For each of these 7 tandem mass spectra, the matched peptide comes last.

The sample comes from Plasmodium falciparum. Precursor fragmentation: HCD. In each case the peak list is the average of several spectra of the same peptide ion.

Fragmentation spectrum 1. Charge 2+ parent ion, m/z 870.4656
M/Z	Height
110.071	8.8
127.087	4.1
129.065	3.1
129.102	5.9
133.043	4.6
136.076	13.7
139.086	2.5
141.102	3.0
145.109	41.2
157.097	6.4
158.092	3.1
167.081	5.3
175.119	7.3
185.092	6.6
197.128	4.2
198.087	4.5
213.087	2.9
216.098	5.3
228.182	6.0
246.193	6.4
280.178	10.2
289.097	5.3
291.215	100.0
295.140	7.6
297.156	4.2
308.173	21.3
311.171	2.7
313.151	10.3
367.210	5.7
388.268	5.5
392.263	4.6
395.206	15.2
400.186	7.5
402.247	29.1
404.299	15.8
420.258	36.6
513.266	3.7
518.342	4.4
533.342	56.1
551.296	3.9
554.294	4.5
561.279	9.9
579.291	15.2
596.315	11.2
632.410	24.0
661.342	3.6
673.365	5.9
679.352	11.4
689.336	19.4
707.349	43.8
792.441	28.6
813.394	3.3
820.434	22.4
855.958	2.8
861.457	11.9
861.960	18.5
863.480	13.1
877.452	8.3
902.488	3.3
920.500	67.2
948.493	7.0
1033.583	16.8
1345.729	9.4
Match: (itraq4)-YSPSQIGAC(cam)VLEK(itraq4) 99%
Peak assignments: int. GA at 129.07, C(cam) immonium at 133.04, Y immonium at 136.08, intact tag at 145.11, int. SP-CO at 157.10, int. SP-H2O at 167.08, int. SP at 185.09, int. SQ-H2O at 198.09, int. SQ at 216.10, a1 at 280.18, int. GAC(cam) at 289.10, y1 at 291.22, int. PSQ-H2O at 295.14, b1 at 308.17, int. PSQ at 313.15, a2 at 367.21, b2 at 395.21, int. SPSQ at 400.19, y2-H2O at 402.25, y2 at 420.26, y3 at 533.34, a4 at 551.30, int. PSQIGA at 554.29, b4-H2O at 561.28, b4 at 579.29, y4 at 632.41, y11++ at 673.37, a5 at 679.35, b5-H2O at 689.34, b5 at 707.35, y5 at 792.44, b6 at 820.43, parent-H2O++ at 861.46, parent-NH3++ at 861.96, y6 at 863.48, b7 at 877.45, y7-H2O at 902.49, y7 at 920.50, b8 at 948.49, y8 at 1033.58, y11 at 1345.73

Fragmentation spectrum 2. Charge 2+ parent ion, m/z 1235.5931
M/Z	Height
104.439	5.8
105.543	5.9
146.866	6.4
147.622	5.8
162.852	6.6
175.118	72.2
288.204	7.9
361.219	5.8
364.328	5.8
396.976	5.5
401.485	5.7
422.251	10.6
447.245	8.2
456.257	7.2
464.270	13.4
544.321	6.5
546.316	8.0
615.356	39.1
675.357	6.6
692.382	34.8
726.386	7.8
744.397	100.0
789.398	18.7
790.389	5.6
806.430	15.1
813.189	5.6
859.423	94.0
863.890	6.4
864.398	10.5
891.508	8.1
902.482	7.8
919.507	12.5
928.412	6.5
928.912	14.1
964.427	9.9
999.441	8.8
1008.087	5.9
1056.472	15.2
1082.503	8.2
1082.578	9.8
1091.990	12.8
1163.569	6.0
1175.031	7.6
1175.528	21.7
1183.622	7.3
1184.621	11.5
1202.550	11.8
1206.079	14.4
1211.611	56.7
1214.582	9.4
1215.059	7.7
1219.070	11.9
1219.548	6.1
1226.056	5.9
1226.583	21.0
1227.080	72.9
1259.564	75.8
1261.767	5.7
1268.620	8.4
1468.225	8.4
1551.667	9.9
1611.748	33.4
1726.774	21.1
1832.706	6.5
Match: (itraq4)-YRVENLYEGPMDDEAANAIR 99%
Peak assignments: y1 at 175.12, y2 at 288.20, b2-NH3 at 447.25, y4-NH3 at 456.26, b2 at 464.27, y5 at 544.32, b3-NH3 at 546.32, y6 at 615.36, b4-NH3 at 675.36, b4 at 692.38, y7-H2O at 726.39, y7 at 744.40, b5-NH3 at 789.40, b5-NH3 iso1 at 790.39, b5 at 806.43, y8 at 859.42, b13++ at 863.89, b13++ iso1 at 864.40, a6 at 891.51, b6-NH3 at 902.48, b6 at 919.51, b14++ at 928.41, b14++ iso1 at 928.91, b16++ at 999.44, b17++ at 1056.47, b7 at 1082.58, b18++ at 1091.99, a8 at 1183.62, y11 at 1202.55, b8 at 1211.61, parent-H2O++ at 1226.58, parent-NH3++ at 1227.08, y12 at 1259.56, b9 at 1268.62, y14 at 1551.67, b12 at 1611.75, b13 at 1726.77

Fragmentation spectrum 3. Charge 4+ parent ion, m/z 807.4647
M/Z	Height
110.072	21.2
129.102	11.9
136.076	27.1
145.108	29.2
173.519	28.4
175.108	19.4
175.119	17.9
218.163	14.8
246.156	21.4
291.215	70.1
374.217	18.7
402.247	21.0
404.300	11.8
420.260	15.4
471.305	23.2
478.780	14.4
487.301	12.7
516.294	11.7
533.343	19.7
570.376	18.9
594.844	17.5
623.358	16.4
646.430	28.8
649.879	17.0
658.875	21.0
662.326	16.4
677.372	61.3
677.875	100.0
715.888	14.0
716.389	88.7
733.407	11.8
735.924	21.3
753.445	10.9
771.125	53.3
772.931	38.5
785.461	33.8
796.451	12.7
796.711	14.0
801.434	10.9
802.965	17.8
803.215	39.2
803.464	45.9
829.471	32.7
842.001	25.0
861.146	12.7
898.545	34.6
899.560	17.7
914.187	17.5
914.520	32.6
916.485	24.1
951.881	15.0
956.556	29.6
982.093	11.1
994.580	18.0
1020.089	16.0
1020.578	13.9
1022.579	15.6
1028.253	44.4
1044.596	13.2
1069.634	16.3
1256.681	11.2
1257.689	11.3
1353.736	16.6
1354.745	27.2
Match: (itraq4)-TQLSNLDK(itraq4)GADIIVATPGRLNDILEK(itraq4) 99%
Peak assignments: intact tag at 145.11, a1 at 218.16, b1 at 246.16, y1 at 291.22, b2 at 374.22, y2-H2O at 402.25, y2 at 420.26, b3 at 487.30, int. DK(itraq4)GA at 516.29, y3 at 533.34, b8++ at 594.84, b9++ at 623.36, y4 at 646.43, y10++ at 649.88, b10++ at 658.88, b11++ at 716.39, y12++ at 735.92, y19+++ at 771.13, b12++ at 772.93, y13++ at 785.46, parent-H2O++++ at 802.97, parent-NH3++++ at 803.22, parent-NH3++++ iso1 at 803.46, b13++ at 829.47, y14++ at 842.00, b22+++ at 861.15, y15++ at 898.55, y23+++ at 914.19, b15++ at 914.52, b7 at 916.49, y24+++ at 951.88, y25+++ at 994.58, y18++ at 1020.09, y18++ iso1 at 1020.58

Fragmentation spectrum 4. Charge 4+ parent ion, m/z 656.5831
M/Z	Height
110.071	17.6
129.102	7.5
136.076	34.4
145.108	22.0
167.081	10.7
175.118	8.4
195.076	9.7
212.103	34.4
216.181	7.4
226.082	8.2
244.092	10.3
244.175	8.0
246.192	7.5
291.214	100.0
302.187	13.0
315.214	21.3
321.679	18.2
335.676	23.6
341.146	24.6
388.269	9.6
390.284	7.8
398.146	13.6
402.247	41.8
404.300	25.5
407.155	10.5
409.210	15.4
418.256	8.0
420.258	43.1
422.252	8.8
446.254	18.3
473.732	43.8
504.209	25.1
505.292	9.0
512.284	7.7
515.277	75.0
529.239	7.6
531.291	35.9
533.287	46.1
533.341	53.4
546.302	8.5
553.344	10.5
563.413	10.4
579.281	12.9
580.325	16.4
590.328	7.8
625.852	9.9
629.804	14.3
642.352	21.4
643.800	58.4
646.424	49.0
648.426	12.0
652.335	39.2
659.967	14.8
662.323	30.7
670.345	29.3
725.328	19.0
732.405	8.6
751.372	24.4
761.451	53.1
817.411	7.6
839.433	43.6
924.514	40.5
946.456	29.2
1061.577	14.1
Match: (itraq4)-VAMSHFEPNEYIHYDLLEK(itraq4) 99%
Peak assignments: H immonium at 110.07, Y immonium at 136.08, intact tag at 145.11, int. PN at 212.10, a1 at 216.18, int. NE-H2O at 226.08, int. NE at 244.09, b1 at 244.18, y1 at 291.21, b2 at 315.21, b5++ at 335.68, int. EPN at 341.15, y2-H2O at 402.25, int. NEY at 407.16, b6++ at 409.21, a3 at 418.26, y2 at 420.26, b3 at 446.25, b7++ at 473.73, int. PNEY at 504.21, a4 at 505.29, b4-H2O at 515.28, int. IHYD at 529.24, y7++ at 531.29, b4 at 533.29, y3 at 533.34, b9++ at 579.28, a5 at 642.35, b10++ at 643.80, y4 at 646.42, b15+++ at 659.97, b5 at 670.35, b11++ at 725.33, y5 at 761.45, b6 at 817.41, y12++ at 839.43, y6 at 924.51, b7 at 946.46, y7 at 1061.58

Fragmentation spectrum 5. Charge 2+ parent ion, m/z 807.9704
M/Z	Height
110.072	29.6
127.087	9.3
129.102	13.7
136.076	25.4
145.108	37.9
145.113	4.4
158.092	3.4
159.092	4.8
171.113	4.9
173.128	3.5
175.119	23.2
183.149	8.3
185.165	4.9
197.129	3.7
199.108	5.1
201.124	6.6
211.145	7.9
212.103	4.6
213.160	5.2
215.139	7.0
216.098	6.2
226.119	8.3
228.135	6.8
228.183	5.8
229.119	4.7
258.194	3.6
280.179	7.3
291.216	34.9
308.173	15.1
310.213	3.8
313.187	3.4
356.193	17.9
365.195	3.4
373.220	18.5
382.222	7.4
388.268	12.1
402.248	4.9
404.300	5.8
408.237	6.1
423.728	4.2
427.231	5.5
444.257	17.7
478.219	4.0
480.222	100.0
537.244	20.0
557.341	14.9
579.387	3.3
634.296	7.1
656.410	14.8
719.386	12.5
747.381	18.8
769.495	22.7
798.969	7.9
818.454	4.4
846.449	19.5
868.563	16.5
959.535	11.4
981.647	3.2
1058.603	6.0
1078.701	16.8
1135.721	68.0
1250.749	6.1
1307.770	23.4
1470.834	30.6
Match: (itraq4)-YGDGPIVLVLAPTR 99%
Peak assignments: Y immonium at 136.08, intact tag at 145.11, y1-NH3 at 158.09, int. PT-CO at 171.11, y1 at 175.12, int. PI-CO at 183.15, int. IV-CO at 185.17, int. PT at 199.11, int. PI at 211.15, int. IV at 213.16, a1 at 280.18, b1 at 308.17, int. PIV at 310.21, y3-NH3 at 356.19, b2 at 365.20, y3 at 373.22, y4-NH3 at 427.23, y4 at 444.26, b3 at 480.22, b4 at 537.24, y5 at 557.34, b5 at 634.30, y6 at 656.41, a6 at 719.39, b6 at 747.38, y7 at 769.50, parent-H2O++ at 798.97, a7 at 818.45, b7 at 846.45, y8 at 868.56, b8 at 959.54, y9 at 981.65, b9 at 1058.60, y10 at 1078.70, y11 at 1135.72, y12 at 1250.75, y13 at 1307.77

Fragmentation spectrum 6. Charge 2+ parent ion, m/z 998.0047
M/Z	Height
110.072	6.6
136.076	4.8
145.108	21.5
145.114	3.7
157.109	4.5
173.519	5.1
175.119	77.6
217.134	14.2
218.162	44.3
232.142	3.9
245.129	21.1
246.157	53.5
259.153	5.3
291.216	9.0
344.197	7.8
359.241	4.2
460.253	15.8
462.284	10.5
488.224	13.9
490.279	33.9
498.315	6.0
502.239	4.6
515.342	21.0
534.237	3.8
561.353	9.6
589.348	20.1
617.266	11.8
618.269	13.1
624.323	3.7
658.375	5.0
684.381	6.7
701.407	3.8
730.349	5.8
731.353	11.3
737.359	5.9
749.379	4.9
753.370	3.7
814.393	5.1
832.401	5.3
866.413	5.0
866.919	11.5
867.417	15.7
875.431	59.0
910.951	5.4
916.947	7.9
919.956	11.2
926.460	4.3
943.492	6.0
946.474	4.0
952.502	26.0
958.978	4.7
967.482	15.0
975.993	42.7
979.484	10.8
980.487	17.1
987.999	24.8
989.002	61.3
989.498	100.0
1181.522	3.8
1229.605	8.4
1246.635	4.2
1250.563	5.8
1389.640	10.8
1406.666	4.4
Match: (itraq4)-TPFVC(cam)GC(cam)TNLGEALRR 99%
Peak assignments: intact tag at 145.11, y1-H2O at 157.11, y1 at 175.12, int. PF-CO at 217.13, a1 at 218.16, int. PF at 245.13, b1 at 246.16, int. PFV at 344.20, a3 at 462.28, b3 at 490.28, y4-NH3 at 498.32, y4 at 515.34, a4 at 561.35, b4 at 589.35, y6-NH3 at 684.38, y6 at 701.41, b5 at 749.38, y13++ at 753.37, y15-NH3++ at 866.92, y15-NH3++ iso1 at 867.42, y15++ at 875.43, b15++ at 910.95, parent-H2O++ at 989.00, parent-NH3++ at 989.50, b9 at 1181.52, y11-NH3 at 1229.61, y11 at 1246.64, y12-NH3 at 1389.64, y12 at 1406.67

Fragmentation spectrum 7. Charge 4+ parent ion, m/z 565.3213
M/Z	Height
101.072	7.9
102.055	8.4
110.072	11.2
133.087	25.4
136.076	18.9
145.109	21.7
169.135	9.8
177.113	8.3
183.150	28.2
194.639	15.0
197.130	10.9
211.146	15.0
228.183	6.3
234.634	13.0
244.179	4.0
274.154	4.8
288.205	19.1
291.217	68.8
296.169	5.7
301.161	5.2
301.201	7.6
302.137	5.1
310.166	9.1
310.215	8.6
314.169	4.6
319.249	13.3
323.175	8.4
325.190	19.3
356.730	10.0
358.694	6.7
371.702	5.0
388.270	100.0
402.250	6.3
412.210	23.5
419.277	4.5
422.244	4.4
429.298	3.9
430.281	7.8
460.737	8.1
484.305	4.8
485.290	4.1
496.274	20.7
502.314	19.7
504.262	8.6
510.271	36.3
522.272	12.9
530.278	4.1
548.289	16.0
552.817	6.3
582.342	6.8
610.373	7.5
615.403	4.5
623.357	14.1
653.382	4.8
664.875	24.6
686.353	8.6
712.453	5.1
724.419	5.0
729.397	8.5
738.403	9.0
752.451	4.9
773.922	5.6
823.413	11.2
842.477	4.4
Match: (itraq4)-VSPEEHPVLLTEAPLNPK(itraq4) 99%
Peak assignments: E immonium at 102.06, H immonium at 110.07, intact tag at 145.11, int. PV-CO at 169.14, int. PL-CO at 183.15, y2++ at 194.64, int. PV at 197.13, int. PL at 211.15, b1 at 244.18, y1 at 291.22, int. TEA at 302.14, int. PVL at 310.22, int. PLN at 325.19, y5++ at 356.73, y2 at 388.27, b6++ at 412.21, int. PLNP at 422.24, b7++ at 460.74, y3-H2O at 484.31, y3-NH3 at 485.29, y3 at 502.31, b8++ at 510.27, y4 at 615.40, b10++ at 623.36, b11-H2O++ at 664.88, b5 at 686.35, y5 at 712.45, b12-H2O++ at 729.40, b12++ at 738.40, b13++ at 773.92, b6 at 823.41